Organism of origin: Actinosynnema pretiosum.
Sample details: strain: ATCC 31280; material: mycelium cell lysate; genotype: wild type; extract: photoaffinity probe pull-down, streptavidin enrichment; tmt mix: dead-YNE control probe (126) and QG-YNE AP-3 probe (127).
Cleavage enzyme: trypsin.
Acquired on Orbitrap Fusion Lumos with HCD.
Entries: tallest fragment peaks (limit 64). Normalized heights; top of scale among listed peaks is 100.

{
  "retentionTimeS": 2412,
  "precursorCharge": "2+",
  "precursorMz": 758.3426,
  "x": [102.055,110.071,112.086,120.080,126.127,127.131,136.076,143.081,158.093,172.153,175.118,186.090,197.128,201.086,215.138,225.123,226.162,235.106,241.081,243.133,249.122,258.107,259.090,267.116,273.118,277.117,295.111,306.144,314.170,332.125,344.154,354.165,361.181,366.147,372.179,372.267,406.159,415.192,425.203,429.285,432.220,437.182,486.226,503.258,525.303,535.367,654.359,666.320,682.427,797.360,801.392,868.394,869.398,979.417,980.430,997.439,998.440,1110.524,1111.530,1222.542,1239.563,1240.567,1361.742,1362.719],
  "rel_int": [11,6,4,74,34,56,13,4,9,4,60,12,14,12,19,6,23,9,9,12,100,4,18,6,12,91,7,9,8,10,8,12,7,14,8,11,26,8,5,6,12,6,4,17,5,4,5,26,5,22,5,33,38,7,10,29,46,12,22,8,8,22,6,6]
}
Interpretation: FEEIEAMYAAADR 0.99
Theoretical neutral mass: 1514.6711 Da
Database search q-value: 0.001
Protein match: Pyruvate carboxylase (KCV87_26065, A0AA45R2K7)
Position in protein: 847-859
Taxon: Actinosynnema pretiosum
Observed mass: 1514.671 Da
Matched peaks: 249.122 a2+ | 277.117 b2+ | 120.080 immonium F | 175.118 y1+ | 868.394 y8+ | 997.439 y9+ | 406.159 b3+ | 666.320 y6+ | 797.360 y7+ | 215.138 internal-EI-CO | 259.090 internal-EE | 503.258 y5+ | 366.147 internal-AMY | 136.076 immonium Y | 243.133 internal-EI | 201.086 internal-EA | 1110.524 y10+ | 354.165 internal-EEI-H2O | 273.118 y2-NH3+ | 432.220 y4+ | 102.055 immonium E | 332.125 internal-EAM | 235.106 internal-YA | 241.081 internal-EE-H2O | 306.144 internal-YAA | 158.093 y1-NH3+ | 372.179 internal-EEI | 314.170 internal-IEA | 344.154 y3-NH3+ | 415.192 y4-NH3+ | 1239.563 y11+ | 1222.542 y11-NH3+ | 295.111 internal-MY | 361.181 y3+ | 437.182 internal-AMYA | 267.116 internal-MY-CO | 225.123 internal-EI-H2O | 112.086 immonium R-NH3 | 143.081 internal-AA | 486.226 y5-NH3+ | 258.107 internal-AAD